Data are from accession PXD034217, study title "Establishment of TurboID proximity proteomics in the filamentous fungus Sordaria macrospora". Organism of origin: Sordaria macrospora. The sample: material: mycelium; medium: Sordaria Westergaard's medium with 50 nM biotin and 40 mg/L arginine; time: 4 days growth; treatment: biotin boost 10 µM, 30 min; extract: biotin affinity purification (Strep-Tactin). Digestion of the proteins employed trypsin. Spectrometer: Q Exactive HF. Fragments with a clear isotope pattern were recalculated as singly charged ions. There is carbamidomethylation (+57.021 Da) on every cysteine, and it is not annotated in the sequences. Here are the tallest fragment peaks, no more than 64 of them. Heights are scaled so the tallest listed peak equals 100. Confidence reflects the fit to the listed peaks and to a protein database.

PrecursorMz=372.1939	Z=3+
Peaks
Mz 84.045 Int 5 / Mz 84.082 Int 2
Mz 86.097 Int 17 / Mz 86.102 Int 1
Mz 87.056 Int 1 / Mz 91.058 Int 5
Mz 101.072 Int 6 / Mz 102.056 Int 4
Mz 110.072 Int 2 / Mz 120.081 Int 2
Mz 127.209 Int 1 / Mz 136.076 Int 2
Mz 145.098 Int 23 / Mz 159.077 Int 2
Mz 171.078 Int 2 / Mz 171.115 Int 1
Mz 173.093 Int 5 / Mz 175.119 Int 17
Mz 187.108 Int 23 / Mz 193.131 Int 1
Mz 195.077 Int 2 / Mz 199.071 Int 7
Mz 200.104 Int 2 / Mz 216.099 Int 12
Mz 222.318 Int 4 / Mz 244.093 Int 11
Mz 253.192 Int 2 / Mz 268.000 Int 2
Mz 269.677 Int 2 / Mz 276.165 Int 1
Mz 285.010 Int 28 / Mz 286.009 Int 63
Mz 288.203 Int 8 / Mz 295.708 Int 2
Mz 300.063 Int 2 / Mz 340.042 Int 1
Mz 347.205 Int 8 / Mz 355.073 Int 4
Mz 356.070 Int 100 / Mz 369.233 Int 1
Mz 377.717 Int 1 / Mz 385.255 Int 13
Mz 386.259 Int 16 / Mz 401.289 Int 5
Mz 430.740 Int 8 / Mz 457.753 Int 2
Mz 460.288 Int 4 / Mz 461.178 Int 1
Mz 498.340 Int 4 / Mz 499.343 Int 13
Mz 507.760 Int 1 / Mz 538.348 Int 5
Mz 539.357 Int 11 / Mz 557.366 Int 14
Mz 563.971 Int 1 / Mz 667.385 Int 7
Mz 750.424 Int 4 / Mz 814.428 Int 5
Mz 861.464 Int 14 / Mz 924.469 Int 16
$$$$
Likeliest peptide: TAQM(+15.99)EHILR (0.99)
PTMs: oxidation on M4
Molecular formula: C46H79N15O15S
Calculated monoisotopic mass: 1113.5601 Da
Precursor error: -0.2 ppm
Bonds covered: 7 of 8
Identified fragments:
* 84.05 = E-H2O immonium
* 86.10 = L/I immonium
* 101.07 = Q immonium
* 102.06 = E immonium
* 110.07 = H immonium
* 145.10 = a2
* 173.09 = b2
* 175.12 = y1
* 269.68 = y4 2+
* 288.20 = y2
* 401.29 = y3
* 538.35 = y4
* 667.39 = y5
* 750.42 = y6-CH4SO
* 814.43 = y6
* 924.47 = y7-H2O